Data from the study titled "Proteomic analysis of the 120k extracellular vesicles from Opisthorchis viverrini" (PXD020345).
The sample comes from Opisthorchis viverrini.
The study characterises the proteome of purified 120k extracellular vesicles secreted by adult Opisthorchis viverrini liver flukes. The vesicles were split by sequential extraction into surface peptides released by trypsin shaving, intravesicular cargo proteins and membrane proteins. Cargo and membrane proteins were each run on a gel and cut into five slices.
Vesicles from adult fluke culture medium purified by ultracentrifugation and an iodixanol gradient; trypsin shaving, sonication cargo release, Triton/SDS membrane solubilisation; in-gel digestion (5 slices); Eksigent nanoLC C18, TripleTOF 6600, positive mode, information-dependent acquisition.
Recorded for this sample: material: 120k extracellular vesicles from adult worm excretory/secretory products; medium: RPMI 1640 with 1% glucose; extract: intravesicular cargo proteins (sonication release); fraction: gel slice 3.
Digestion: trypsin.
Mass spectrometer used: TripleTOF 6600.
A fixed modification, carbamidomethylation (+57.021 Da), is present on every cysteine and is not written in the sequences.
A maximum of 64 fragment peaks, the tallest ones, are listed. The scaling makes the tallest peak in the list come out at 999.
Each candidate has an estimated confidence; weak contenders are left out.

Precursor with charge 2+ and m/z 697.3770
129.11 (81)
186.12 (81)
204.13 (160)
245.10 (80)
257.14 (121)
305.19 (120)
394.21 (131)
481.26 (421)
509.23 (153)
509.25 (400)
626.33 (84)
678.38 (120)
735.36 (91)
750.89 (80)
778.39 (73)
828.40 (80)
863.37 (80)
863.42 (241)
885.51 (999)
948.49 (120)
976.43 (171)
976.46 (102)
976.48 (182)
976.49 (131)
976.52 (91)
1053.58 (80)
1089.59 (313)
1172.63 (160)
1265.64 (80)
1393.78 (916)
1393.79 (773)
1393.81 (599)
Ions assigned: {"204.13": "y2 +GK", "305.19": "y3 +T", "885.51": "y8", "509.25": "b4", "735.36": "b6 +PE", "863.42": "b7 +Q", "976.48": "b8 +L", "1089.59": "b9 +I", "186.12": "y2-H2O", "1265.64": "y11-NH3", "1172.63": "b10-H2O", "481.26": "a4", "948.49": "a8", "1393.78": "p"}
Matches: {"(pyro)-QLFHPEQLITGK": 0.70, "(pyro)-QLFHPEQIITGK": 0.30}
The I/L forms fit the peaks equally well.
Precursor neutral mass: 1392.739 Da